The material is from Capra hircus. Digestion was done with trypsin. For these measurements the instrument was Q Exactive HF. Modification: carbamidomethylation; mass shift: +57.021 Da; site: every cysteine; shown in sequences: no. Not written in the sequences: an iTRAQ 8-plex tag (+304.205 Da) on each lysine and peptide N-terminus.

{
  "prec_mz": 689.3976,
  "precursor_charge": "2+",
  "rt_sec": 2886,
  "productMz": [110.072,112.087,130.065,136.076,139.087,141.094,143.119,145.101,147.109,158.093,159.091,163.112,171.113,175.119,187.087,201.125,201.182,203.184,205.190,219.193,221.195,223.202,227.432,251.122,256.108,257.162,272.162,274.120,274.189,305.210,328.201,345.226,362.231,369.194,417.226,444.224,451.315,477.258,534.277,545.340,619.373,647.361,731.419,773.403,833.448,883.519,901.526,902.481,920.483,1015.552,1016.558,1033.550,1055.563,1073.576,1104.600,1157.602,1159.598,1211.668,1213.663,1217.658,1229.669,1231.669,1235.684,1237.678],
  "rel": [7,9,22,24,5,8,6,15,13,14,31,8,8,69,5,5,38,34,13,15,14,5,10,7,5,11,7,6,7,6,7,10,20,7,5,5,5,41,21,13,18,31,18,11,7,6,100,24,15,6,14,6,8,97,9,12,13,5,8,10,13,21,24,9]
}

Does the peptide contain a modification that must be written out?
No modifications to list.

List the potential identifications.
GDGIWSLAVR (fairly confident)

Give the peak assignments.
112.087	imm. R-NH3
143.119	int(GI-CO)
158.093	y1-NH3
159.091	imm. W
171.113	int(GI)
175.119	y1
201.125	int(SL)
256.108	int(WS-H2O)
257.162	y2-NH3
272.162	int(SLA)
274.120	int(WS)
274.189	y2
305.210	whole tag
328.201	y3-NH3
345.226	y3
362.231	b1
444.224	int(GIWS)
477.258	b2
534.277	b3
545.340	y5
619.373	a4
647.361	b4
731.419	y6
833.448	b5
883.519	y8-H2O
901.526	y8
902.481	b6-H2O
920.483	b6
1015.552	b7-H2O
1016.558	y9
1033.550	b7
1104.600	b8

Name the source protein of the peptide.
SUN domain-containing protein (A0A8C2PL54), residues 339 to 348; it is shared, with other genes numbering 8.